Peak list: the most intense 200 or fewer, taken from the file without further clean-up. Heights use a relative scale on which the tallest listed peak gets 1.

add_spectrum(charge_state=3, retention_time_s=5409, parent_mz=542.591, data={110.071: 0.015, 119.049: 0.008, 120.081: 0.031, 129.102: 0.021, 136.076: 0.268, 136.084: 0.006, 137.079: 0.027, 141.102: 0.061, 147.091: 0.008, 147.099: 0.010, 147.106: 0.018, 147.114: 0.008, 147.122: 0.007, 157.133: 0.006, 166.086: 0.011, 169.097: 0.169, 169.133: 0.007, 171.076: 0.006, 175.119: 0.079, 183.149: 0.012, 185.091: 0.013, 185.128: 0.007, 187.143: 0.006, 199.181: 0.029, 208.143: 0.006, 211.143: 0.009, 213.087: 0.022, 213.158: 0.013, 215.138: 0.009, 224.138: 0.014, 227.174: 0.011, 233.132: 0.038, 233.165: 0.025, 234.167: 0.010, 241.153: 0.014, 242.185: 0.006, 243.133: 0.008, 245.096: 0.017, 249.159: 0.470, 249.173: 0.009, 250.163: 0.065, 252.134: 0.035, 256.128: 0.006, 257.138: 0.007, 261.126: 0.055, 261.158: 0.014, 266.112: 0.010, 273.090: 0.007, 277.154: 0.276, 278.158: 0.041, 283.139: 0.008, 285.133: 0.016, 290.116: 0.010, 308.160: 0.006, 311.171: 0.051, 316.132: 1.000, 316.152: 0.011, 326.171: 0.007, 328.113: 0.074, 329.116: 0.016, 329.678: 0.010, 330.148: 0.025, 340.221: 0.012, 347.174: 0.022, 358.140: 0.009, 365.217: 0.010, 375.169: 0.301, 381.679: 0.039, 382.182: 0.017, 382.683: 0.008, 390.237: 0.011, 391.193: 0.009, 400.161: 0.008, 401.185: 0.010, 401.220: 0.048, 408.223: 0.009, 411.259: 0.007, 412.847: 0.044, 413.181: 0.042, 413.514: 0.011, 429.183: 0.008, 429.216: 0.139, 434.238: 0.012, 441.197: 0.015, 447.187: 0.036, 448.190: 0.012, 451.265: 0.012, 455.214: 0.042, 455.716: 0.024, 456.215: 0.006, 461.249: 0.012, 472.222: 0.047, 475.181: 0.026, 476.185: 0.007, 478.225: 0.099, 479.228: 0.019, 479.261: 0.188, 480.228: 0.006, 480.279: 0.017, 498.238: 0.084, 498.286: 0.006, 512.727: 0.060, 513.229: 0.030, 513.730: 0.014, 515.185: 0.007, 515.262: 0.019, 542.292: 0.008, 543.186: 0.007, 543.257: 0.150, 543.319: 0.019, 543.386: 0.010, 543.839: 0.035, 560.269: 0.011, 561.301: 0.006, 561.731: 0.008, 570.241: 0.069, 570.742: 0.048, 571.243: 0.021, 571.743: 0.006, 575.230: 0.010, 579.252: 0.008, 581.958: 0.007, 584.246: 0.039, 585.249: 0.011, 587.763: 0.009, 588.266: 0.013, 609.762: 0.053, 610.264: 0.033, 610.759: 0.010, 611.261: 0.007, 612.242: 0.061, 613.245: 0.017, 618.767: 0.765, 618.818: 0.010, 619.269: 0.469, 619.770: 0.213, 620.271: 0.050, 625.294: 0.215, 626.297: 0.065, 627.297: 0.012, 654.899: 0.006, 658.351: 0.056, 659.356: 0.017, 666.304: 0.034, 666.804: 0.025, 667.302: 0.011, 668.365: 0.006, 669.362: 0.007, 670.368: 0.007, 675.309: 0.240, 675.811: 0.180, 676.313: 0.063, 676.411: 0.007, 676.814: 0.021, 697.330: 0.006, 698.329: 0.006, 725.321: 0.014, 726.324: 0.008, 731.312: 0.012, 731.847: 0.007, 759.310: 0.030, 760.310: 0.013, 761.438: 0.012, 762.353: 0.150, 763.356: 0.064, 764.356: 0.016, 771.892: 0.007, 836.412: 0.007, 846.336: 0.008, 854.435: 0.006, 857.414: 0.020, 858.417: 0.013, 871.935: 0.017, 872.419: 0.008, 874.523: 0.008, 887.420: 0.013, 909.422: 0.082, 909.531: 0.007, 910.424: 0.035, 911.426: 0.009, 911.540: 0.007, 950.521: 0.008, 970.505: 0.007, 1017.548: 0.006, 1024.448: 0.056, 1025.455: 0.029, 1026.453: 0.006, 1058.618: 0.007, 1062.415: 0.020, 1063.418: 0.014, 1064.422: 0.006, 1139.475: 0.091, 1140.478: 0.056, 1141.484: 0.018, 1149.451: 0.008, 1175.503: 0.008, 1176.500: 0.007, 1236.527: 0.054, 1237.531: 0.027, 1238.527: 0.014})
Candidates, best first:
1) YLLPDDFHFSTDR - very strong
PTMs: none
Matched intensity: 61%
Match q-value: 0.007
Species: Saccharomyces cerevisiae
Observed mass: 1624.751 Da
Peptide ends: one end was not made by the enzyme
Identified fragments: y1 (175.119); y3 (391.193); y4 (478.225); y5 (625.294); y6 (762.353); y6++ (381.679); y7 (909.422); y7++ (455.214); y8 (1024.448); y8++ (512.727); y9 (1139.475); y9++ (570.241); y10 (1236.527); y10++ (618.767); y10+++ (412.847); y11++ (675.309); y12++ (731.847); b2 (277.154); b3 (390.237); y9-NH3++ (561.731); y10-H2O++ (609.762); y11-H2O++ (666.304); a2 (249.159); LP-CO internal (183.149); PD-CO internal (185.091); LL-CO internal (199.181); LP internal (211.143); PD internal (213.087); LL internal (227.174); FH-CO internal (257.138); FH internal (285.133); LPD internal (326.171); PDD internal (328.113); DFH internal (400.161); LPDD internal (441.197); PDDF internal (475.181); DDFH internal (515.185); PDDFH internal (612.242); PDDFHF internal (759.310); imm(H) (110.071); imm(F) (120.081); imm(Y) (136.076); imm(Y) 13C (137.079); a2 13C (250.163); b2 13C (278.158); PDD internal 13C (329.116); y6++ 13C (382.182); y6++ 13C2 (382.683); y10+++ 13C (413.181); y10+++ 13C2 (413.514); y7++ 13C (455.716); y7++ 13C2 (456.215); PDDF internal 13C (476.185); y4 13C (479.228); y4 13C2 (480.228); y8++ 13C (513.229); y8++ 13C2 (513.730); y9++ 13C (570.742); y9++ 13C2 (571.243); y9++ 13C3 (571.743); y10-H2O++ 13C (610.264); PDDFH internal 13C (613.245); y10++ 13C (619.269); y10++ 13C2 (619.770); y10++ 13C3 (620.271); y5 13C (626.297); y5 13C2 (627.297); y11-H2O++ 13C (666.804); y11-H2O++ 13C2 (667.302); y11++ 13C (675.811); y11++ 13C2 (676.313); y11++ 13C3 (676.814); PDDFHF internal 13C (760.310); y6 13C (763.356); y6 13C2 (764.356); y7 13C (910.424); y7 13C2 (911.426); y8 13C (1025.455); y8 13C2 (1026.453); y9 13C (1140.478); y9 13C2 (1141.484); y10 13C (1237.531); y10 13C2 (1238.527)

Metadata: The sample analysed here came from Saccharomyces cerevisiae. Crosslinking mass spectrometry of recombinant budding yeast proteins to map how the shugoshin Sgo1 binds the condensin subunit Ycg1. Full-length Sgo1 with the condensin holo-complex, and an Sgo1 fragment (350-590) with a Ycg1-Brn1 subcomplex, were crosslinked with BS3 or EDC and the crosslinked bands were digested and analysed. The sample: material: recombinant Sgo1 (350-590) with Ycg1 (6-932, delta 499-555)-Brn1 (384-529); treatment: BS3 crosslinking; extract: gel band, trypsin digest. The protease here was trypsin. These spectra were measured on Orbitrap Fusion Lumos.